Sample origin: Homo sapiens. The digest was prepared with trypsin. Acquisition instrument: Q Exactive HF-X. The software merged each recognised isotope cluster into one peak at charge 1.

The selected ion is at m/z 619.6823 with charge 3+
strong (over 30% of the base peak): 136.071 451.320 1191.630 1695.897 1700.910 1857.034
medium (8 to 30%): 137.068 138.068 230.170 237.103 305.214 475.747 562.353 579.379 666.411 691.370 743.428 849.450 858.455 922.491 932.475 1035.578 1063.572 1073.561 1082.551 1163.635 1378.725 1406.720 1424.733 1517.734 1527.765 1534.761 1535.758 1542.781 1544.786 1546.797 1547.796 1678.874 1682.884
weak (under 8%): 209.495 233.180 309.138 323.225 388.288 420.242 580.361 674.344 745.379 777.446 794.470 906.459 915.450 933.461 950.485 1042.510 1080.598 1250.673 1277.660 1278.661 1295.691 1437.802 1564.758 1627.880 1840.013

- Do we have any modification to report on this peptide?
  Yes, the peptide is modified: a TMTpro tag on the N-terminus, deamidation on N1 and a TMTpro tag on K11.

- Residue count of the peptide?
  11 residues long.

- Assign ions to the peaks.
  305.214: intact tag | 420.242: b1 | 451.320: y1 | 475.747: b6(2+) | 562.353: y2-17 | 579.379: y2 | 666.411: y3 | 674.344: b3-17 | 691.370: b3 | 745.379: b4-17 | 777.446: y4-17 | 794.470: y4 | 922.491: a6 | 932.475: b6-18 | 933.461: b6-17 | 950.485: b6 | 1035.578: a7 | 1063.572: b7 | 1163.635: a8 | 1191.630: b8 | 1250.673: a9 | 1278.661: b9 | 1378.725: a10 | 1406.720: b10 | 1437.802: y10 | 1857.034: prec

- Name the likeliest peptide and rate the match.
  (+304.21)-N(+0.98)RDASTLQSQK(+304.21) (prob. 99%)

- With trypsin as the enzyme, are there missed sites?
  Cleavage did not occur after R2; the total is 1.

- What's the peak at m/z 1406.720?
  The signal at m/z 1406.720 is annotated b10: the first 10 residues (NRDASTLQSQ), charge 1+.

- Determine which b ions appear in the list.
  b1, b3, b6, b7, b8, b9 and b10.